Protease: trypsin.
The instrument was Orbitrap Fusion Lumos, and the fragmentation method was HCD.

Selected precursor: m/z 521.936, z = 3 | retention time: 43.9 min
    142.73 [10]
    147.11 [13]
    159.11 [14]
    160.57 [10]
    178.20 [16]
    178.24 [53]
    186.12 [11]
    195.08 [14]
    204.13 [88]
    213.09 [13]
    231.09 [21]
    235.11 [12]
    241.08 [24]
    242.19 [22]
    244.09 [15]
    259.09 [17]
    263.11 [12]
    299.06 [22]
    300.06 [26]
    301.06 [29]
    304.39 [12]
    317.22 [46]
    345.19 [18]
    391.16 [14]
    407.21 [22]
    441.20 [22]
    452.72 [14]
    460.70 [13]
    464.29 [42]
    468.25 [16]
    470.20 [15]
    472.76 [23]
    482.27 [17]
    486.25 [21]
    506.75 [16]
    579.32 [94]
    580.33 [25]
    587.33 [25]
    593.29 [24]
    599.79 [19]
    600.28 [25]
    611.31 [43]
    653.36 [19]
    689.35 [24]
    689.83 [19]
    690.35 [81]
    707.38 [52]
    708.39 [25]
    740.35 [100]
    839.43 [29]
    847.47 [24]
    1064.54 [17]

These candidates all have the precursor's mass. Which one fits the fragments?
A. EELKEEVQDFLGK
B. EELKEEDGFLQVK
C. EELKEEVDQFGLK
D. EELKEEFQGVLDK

Answer: A

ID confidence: confident
Explained peaks: y1 +K = 147.11, y2 +G = 204.13, y3 +L = 317.22, y3^2 = 159.11, y4 +F = 464.29, y5 +D = 579.32, y6 +Q = 707.38, y8^2 +EV = 468.25, y9 +E = 1064.54, y11^2 +LK = 653.36, b2 +EE = 259.09, y6-H2O = 689.35, y6-NH3 = 690.35, y6-H2O^2 = 345.19, b2-H2O = 241.08, b4-H2O = 482.27, b5-H2O = 611.31, b6-H2O = 740.35, a2 = 231.09, DF-CO internal = 235.11, LK internal = 242.19, QD internal = 244.09, DF internal = 263.11, QDF internal = 391.16